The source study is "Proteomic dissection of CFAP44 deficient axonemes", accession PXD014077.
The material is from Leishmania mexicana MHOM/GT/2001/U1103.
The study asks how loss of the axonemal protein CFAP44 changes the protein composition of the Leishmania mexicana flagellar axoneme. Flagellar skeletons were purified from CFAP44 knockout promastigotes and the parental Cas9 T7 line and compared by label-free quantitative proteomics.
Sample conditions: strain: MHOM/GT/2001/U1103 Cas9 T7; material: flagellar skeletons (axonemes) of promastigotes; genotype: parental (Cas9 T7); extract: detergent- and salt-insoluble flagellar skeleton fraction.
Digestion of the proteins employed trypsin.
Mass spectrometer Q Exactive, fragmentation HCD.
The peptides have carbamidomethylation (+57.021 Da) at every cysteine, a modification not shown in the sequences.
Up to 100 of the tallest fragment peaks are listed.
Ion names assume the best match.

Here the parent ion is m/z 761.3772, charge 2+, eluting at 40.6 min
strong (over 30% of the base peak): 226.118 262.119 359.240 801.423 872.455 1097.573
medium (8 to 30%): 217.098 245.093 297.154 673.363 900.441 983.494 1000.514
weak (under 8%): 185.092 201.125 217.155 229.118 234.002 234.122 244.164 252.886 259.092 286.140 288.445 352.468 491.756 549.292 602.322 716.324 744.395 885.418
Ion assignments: y3 +AIR at 359.240, y5 +QD at 602.322, y6 +A at 673.363, y7 +A at 744.395, y8 +G at 801.423, y9 +A at 872.455, y10 +Q at 1000.514, y11 +P at 1097.573, y11 2+ at 549.292, b2 +FN at 262.119, y10-NH3 at 983.494, y10-H2O 2+ at 491.756, b2-NH3 at 245.093, a2 at 234.122, internal-PQ at 226.118, internal-PQA at 297.154
Top hit: FNYPQAGAAQDAIR
How sure: almost certain, 99%
Other contenders: none close
Modified residues: none; Chemical formula: C67H100N20O21; Calculated mass: 1520.7372 Da; Precursor error: +1.7 ppm; Intensity explained: 85%; Backbone bonds with an ion: 9 of 13; Protein: CSN8/PSMD8/EIF3K domain-containing protein (LMXM_31_2180, E9B2Z9); Residues: 182-195; Species: Leishmania mexicana; Neutral mass: 1520.740 Da